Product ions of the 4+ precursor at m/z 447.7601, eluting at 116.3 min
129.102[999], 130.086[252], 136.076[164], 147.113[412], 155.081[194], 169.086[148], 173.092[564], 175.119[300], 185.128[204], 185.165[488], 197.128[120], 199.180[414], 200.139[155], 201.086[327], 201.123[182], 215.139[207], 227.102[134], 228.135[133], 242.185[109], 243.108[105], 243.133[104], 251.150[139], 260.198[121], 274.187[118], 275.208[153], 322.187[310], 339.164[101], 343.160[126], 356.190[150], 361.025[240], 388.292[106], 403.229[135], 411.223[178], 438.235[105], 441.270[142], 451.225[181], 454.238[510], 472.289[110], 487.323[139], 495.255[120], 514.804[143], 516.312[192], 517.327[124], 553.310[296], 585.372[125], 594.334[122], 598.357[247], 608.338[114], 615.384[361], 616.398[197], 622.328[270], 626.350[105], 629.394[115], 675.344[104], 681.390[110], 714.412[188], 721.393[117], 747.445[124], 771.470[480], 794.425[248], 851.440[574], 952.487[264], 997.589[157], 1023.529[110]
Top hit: AELINIHHLMVELKK
Reliability: 0.99
Theoretical neutral mass: 1787.0128 Da
Matched intensity: 25%
Bonds covered: 8 of 14
Protein: Vacuolar protein sorting-associated protein 52 homolog (Vps52, Q8C754)
Organism: Mus musculus
Neutral mass: 1787.011 Da
Order not fixed by the main ion series: A1-E2, N5-H7, H8-L9, V11-E12
Peak annotations: 129.102 y1-H2O | 130.086 y1-NH3 | 147.113 y1 | 173.092 a2 | 201.086 b2 | 275.208 y2 | 388.292 y3 | 616.398 y5 | 681.390 y11²⁺ | 747.445 y6 | 997.589 y8

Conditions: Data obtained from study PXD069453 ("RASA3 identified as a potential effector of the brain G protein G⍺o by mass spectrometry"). Biological source: Mus musculus. Recorded for this sample: material: whole brain lysate immunoprecipitate; treatment: control IgG IP; extract: gel plug in-gel tryptic digest. Protease used: trypsin. Spectra from Q Exactive Plus.